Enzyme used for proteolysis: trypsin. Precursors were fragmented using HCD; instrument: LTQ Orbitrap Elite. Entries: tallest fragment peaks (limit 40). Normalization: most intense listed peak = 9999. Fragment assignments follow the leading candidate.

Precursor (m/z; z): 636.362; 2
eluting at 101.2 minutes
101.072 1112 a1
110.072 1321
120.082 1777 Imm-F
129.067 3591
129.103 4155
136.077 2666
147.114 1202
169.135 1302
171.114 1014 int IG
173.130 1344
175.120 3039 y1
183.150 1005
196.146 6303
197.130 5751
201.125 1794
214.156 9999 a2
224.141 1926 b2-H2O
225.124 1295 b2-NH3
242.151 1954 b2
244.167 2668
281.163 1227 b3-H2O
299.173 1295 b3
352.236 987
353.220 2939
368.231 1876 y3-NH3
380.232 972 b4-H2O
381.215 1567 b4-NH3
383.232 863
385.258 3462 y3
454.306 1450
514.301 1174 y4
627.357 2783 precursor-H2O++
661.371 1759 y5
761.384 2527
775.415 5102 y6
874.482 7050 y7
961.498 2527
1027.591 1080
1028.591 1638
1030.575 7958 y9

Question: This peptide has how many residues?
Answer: The peptide has 11 residues.

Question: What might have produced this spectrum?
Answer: QIGVVNFEPLR
Confidence: 99%